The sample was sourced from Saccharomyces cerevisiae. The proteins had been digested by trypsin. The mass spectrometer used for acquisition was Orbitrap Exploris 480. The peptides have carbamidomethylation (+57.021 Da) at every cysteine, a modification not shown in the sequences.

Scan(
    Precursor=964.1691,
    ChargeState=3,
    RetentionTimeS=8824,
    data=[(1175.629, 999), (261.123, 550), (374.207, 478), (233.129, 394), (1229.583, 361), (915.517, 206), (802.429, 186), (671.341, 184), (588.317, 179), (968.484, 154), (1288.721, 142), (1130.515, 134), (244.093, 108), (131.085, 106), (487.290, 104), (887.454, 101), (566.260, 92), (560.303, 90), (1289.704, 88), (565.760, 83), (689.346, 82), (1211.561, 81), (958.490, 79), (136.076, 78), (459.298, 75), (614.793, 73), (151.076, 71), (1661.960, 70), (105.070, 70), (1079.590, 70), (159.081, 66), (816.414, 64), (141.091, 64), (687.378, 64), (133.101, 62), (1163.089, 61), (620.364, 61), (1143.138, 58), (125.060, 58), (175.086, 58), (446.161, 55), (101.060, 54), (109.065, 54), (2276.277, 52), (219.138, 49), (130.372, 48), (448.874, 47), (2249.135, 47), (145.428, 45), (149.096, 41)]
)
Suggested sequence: NEW(ox)IKAQEDVPYLLPYILEAEAAAK - 0.40; alternatively something unlisted - 0.60
Annotation: 560.303 [y6], 689.346 [y7], 802.429 [y8], 915.517 [y9], 1175.629 [y11], 588.317 [y11^2+], 1288.721 [y12], 244.093 [b2], 446.161 [b3], 1130.515 [b9], 565.760 [b9^2+], 1229.583 [b10], 671.341 [y7-H2O], 1211.561 [b10-H2O], 958.490 [precursor-NH3^3+], 233.129 [internal PY-CO], 261.123 [internal PY], 374.207 [internal PYL], 487.290 [internal PYLL], 136.076 [immonium Y], 566.260 [b9^2+ isotope]